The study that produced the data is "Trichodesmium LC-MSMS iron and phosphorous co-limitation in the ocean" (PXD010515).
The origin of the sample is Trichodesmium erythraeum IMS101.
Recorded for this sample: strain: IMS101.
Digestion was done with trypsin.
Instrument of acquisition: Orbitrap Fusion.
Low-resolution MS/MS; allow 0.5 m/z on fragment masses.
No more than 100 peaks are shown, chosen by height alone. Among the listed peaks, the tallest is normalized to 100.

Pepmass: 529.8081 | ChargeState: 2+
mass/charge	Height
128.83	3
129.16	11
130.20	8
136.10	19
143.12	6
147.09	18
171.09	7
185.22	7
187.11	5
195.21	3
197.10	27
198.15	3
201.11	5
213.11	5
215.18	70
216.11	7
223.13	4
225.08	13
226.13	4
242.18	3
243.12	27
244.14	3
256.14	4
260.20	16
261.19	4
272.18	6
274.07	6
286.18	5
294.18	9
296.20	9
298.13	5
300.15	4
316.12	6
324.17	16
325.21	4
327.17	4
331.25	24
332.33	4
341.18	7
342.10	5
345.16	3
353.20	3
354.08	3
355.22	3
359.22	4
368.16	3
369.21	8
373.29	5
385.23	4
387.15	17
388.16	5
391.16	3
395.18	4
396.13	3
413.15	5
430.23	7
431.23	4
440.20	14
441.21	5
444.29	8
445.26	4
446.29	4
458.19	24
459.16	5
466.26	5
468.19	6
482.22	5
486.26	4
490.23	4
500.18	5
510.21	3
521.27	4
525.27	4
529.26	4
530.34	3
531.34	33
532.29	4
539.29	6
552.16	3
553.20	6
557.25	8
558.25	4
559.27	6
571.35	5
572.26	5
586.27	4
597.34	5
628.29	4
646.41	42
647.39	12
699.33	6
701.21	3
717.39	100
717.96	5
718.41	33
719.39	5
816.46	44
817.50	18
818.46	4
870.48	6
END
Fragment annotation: y_1+ +K 147.09; y_2+ +I 260.20; y_3+ +A 331.25; y_4+ +I 444.29; y_6+ +DS 646.41; y_7+ +A 717.39; y_8+ +V 816.46; b_2+ +EL 243.12; b_4+ +VA 413.15; y_1-H2O+ 129.16; y_2-H2O+ 242.18; b_2-H2O+ 225.08; b_3-H2O+ 324.17; b_4-H2O+ 395.18; b_5-H2O+ 510.21; b_6-H2O+ 597.34; a_2+ 215.18; a_4+ 385.23; y_6+ iso1 647.39; y_8+ iso1 817.50
Peptide: ELVADSIAIK (very high)
Chemical formula: C47H83N11O16 | Precursor mass error: -0.3 ppm | Backbone bonds with an ion: 7 of 9 | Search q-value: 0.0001 | Neutral mass: 1057.602 Da